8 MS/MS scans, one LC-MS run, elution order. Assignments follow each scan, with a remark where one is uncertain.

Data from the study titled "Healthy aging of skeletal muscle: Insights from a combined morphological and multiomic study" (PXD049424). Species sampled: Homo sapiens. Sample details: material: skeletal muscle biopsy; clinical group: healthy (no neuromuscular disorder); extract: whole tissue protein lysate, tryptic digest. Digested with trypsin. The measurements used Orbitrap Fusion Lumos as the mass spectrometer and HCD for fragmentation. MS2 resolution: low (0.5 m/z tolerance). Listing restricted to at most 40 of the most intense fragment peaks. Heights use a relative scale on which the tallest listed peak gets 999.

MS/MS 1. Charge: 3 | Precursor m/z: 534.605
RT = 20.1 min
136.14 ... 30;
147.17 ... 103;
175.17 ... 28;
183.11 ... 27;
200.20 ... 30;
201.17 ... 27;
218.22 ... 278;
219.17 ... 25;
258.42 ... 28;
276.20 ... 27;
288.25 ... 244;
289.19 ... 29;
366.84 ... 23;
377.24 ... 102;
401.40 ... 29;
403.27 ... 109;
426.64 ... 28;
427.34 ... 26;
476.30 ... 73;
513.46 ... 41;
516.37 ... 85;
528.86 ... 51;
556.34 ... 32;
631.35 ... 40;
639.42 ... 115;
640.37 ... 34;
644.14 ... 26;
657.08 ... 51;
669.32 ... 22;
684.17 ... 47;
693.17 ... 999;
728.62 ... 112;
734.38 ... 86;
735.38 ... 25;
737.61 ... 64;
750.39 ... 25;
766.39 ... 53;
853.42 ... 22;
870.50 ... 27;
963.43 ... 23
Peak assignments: {"y1": 147.17, "y2-H2O": 200.20, "y2": 218.22, "b3": 427.34, "b8^2": 513.46, "parent-H2O^3": 528.86, "b4": 556.34, "b11^2": 693.17, "b12^2": 728.62}
Top candidate: (fo)-ERIEAQNRPFDAK (more likely than not)
Observed mass: 1600.793 Da

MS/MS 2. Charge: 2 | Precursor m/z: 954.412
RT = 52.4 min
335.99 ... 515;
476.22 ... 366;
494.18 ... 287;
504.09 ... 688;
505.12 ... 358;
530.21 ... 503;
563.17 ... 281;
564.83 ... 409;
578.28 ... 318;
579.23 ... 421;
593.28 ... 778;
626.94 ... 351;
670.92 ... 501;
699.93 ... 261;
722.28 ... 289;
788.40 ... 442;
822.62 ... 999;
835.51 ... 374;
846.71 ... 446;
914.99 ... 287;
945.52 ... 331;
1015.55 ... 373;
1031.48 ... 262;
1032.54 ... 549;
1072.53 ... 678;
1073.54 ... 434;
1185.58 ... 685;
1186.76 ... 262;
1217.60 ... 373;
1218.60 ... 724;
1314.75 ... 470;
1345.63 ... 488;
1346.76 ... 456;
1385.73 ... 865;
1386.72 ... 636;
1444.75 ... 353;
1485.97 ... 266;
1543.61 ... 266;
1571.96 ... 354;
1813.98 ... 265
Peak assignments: {"y6": 578.28, "y8": 788.40, "y10": 1031.48, "y11": 1217.60, "y12": 1345.63, "y12 isotope": 1346.76, "y13": 1444.75}
Top candidate: DSMEVQWNEPISDGGSR isolated at M+1 (less likely); else DSMEVQWN(deam)EPISDGGSR (less likely); else DSMEVQ(deam)WNEPISDGGSR (less likely)
Observed mass: 1906.809 Da (M+1 peak)

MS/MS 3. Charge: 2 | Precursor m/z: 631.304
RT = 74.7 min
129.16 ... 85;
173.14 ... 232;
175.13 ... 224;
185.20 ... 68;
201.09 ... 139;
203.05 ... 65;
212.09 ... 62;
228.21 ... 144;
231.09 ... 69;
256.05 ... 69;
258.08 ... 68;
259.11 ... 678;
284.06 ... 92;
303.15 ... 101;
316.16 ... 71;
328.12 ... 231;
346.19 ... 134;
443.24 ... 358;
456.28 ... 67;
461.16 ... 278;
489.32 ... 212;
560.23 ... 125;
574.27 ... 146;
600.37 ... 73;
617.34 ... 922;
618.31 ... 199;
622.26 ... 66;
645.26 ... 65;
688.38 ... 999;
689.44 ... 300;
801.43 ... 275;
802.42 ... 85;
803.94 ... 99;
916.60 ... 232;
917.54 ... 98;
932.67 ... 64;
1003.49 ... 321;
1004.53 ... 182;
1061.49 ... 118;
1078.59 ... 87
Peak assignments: {"y1": 175.13, "a2": 231.09, "b2": 259.11, "y2": 303.15, "b3-H2O": 328.12, "b3": 346.19, "b4-H2O": 443.24, "b4": 461.16, "y3": 489.32, "y4": 560.23, "b5": 574.27, "y5-NH3": 600.37, "y5": 617.34, "y5 isotope": 618.31, "parent-H2O^2": 622.26, "b6": 645.26, "y6": 688.38, "y6 isotope": 689.44, "y7": 801.43, "y7 isotope": 802.42, "y8": 916.60, "y8 isotope": 917.54, "y9": 1003.49, "y9 isotope": 1004.53}
Top candidate: (fo)-MVSDIAGAWQR (highly likely)
Mods: formylation on the N-terminus
Intensity explained: 81%
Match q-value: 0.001
Protein match: Alpha-actinin-2 (ACTN2, P35609)
Protein positions: 367-377
Observed mass: 1260.593 Da

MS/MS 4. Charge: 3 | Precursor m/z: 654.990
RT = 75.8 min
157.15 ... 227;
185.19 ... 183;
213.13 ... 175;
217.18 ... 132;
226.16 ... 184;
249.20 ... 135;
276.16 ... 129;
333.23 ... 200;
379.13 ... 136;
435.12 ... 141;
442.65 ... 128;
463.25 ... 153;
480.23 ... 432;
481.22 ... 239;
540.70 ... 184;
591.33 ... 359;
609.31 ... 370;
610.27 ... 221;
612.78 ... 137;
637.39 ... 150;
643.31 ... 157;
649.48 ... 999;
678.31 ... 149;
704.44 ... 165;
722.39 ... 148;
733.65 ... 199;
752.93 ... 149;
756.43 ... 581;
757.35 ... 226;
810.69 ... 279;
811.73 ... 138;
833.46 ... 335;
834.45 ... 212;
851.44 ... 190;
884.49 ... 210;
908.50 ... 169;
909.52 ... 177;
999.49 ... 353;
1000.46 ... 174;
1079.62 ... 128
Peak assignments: none
Top candidate: unknown
Observed mass: 1961.948 Da

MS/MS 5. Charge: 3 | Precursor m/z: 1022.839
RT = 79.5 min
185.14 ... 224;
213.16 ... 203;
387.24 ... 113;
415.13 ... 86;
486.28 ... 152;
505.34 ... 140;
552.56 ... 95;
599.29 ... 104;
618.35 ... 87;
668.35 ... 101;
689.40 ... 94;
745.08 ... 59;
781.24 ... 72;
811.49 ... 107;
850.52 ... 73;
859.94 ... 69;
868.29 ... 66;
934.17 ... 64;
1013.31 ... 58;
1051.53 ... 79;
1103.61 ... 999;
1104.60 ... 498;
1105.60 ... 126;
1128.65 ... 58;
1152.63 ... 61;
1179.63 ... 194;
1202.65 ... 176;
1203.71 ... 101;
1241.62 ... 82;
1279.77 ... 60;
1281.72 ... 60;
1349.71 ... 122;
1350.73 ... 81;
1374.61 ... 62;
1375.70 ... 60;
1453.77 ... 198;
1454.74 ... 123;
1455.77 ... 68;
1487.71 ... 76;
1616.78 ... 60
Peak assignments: {"a2": 185.14, "b2": 213.16, "y5": 505.34, "y11^2": 552.56, "y6": 618.35, "y7": 689.40, "b7": 811.49, "b15-H2O^2": 850.52, "y11": 1103.61, "y11 isotope": 1104.60, "y21^2": 1128.65, "b10": 1152.63, "y12": 1202.65, "y12 isotope": 1203.71, "y13": 1349.71, "y13 isotope": 1350.73, "b13": 1453.77, "b13 isotope": 1454.74, "b14": 1616.78}
Top candidate: LVIDDVRPEDEGDYTFVPD(-h2o)GYALSLSAK (less likely)
Observed mass: 3065.495 Da

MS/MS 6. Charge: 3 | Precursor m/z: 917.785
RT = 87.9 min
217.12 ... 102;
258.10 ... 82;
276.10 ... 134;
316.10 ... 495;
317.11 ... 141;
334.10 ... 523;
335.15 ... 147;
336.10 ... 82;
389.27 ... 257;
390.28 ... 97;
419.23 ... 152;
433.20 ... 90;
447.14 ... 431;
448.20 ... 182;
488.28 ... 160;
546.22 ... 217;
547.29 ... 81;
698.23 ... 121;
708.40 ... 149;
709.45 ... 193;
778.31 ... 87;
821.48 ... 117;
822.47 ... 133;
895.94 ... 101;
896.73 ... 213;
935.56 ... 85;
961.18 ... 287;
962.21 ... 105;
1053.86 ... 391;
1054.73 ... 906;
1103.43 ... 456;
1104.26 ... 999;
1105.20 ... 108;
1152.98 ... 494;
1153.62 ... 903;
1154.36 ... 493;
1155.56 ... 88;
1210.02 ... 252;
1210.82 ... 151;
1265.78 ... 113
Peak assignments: none
Top candidate: no peptide assigned
Observed mass: 2750.333 Da

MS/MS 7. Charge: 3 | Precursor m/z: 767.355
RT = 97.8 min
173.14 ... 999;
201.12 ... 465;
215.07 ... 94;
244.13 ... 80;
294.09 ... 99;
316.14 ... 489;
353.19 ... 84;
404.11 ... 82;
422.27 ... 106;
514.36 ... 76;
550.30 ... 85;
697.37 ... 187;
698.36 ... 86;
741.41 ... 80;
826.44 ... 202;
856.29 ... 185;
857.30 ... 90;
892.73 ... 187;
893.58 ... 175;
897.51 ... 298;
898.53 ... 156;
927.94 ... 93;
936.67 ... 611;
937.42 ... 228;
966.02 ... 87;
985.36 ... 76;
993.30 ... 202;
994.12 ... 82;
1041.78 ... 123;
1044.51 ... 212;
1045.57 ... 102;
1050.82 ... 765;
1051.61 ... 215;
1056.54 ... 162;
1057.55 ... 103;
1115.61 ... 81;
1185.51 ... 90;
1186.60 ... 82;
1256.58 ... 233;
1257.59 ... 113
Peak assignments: {"a2": 173.14, "b2": 201.12, "y2": 294.09, "b3": 316.14, "y3": 422.27, "y4": 550.30, "y5": 697.37, "y5 isotope": 698.36, "y6": 826.44, "y15^2": 892.73, "y7": 897.51, "y7 isotope": 898.53, "y16^2": 936.67, "y17^2": 993.30, "y8": 1044.51, "y8 isotope": 1045.57, "y18^2": 1050.82, "b10": 1056.54, "b10 isotope": 1057.55, "y9": 1115.61, "b11": 1185.51, "b11 isotope": 1186.60, "b12": 1256.58, "b12 isotope": 1257.59}
Top candidate: SLDLSGQAFDEAFAEFQQFK, carrying a sodium ion in place of a proton (+21.982 Da) at an undetermined site (highly likely)
Protein match: Myomesin-2 (MYOM2, P54296)
Protein positions: 1315-1334
Observed mass: 2299.043 Da

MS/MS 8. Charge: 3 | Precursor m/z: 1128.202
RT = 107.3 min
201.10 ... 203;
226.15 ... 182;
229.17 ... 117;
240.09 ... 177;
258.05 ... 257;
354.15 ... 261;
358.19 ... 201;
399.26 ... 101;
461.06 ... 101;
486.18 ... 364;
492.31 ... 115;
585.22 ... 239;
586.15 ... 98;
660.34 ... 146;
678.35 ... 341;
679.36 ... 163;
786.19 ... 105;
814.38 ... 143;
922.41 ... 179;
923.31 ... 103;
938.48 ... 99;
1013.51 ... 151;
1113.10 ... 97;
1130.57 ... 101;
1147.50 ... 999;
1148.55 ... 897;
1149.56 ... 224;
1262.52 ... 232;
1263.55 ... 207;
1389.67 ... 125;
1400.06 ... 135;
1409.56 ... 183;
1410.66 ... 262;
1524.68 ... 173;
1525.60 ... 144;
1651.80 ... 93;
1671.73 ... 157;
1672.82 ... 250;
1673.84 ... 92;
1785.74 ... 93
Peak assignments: {"a2": 201.10, "b2": 229.17, "b3": 358.19, "b4": 486.18, "y4": 492.31, "b5": 585.22, "b5 isotope": 586.15, "y6-H2O": 660.34, "y6": 678.35, "y6 isotope": 679.36, "y8": 922.41, "y8 isotope": 923.31, "b8": 938.48, "y10-H2O": 1130.57, "y10": 1148.55, "y10 isotope": 1149.56, "y11": 1263.55, "y24^2": 1400.06, "y12": 1410.66, "y13": 1525.60, "y14": 1672.82, "y14 isotope": 1673.84, "y15": 1785.74}
Top candidate: DIEQVPQQPTYVQALFDFDPQ(deam)EDGELGFR (less likely); else DIEQVPQQPTYVQALFDFDPQEDGELGFR isolated at M+1 (less likely); else DIEQVPQQPTYVQ(deam)ALFDFDPQEDGELGFR (less likely)
Observed mass: 3381.584 Da